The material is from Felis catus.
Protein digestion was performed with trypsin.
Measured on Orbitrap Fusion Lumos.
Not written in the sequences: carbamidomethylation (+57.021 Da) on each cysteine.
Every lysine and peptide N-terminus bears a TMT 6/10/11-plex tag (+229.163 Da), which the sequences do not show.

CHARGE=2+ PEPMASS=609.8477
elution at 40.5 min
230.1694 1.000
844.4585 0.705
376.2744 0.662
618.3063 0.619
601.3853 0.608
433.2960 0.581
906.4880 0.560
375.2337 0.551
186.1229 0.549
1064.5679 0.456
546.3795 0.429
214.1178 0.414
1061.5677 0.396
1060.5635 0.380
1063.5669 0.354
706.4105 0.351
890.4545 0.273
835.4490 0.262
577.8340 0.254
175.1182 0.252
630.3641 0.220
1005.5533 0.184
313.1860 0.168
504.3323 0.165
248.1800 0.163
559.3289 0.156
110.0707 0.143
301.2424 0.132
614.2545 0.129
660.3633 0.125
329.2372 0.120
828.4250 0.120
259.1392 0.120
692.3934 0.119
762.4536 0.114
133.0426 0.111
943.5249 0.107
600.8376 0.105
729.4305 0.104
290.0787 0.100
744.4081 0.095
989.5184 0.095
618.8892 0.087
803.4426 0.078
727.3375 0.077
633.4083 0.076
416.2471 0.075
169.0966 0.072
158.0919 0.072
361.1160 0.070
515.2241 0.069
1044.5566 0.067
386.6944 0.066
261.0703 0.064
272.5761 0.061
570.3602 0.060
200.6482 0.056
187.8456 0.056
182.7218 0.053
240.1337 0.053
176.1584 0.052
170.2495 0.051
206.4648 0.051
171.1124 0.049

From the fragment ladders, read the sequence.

The precursor is at m/z 609.8477, its charge is 2+, and its neutral mass is 1217.681 Da.

The y series goes from the C-terminus, and its starting value is water plus a proton (19.018):
y1 175.1182: +156.1004 = R
y3 375.2337: +200.1155 = possibly L/I + S, or T + V
y 660.3633: +285.1296 = possibly E + R, or V + W
y 890.4545: +230.0912 = possibly E + T, or M + V
Step from the final y ion to the whole peptide (MH+): 328.23 = V with the terminal +229.16

b series, reading in from the N-terminus, initial value a proton (1.007):
b1 329.2372: +328.2299 = V with the terminal +229.16
b3 559.3289: +230.0917 = possibly E + T, or M + V
b4 630.3641: +71.0352 = A
b5 729.4305: +99.0664 = V
b6 844.4585: +115.0280 = D
b7 943.5249: +99.0664 = V
The last b ion falls 257.15 short of MH+ minus water, which corresponds to possibly R + T

From b 943.5249, y 175.1182 and the neutral mass: 101.05 = T

From these steps alone: V[230.0917 Da]AVDVTR.

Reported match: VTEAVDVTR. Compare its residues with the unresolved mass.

230.0917 = TE (calculated 230.090)
Calculated mass 1217.682 Da; observed 1217.681 Da.

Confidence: almost certain, 99%
Ion assignments: 230.1694: tag ion; 844.4585: b(6); 375.2337: y(3); 890.4545: y(8); 175.1182: y(1); 630.3641: b(4); 559.3289: b(3); 301.2424: a(1); 660.3633: y(6); 329.2372: b(1); 259.1392: y(2)-NH3; 943.5249: b(7); 600.8376: precursor-H2O++; 729.4305: b(5); 158.0919: y(1)-NH3; 386.6944: y(7)-NH3++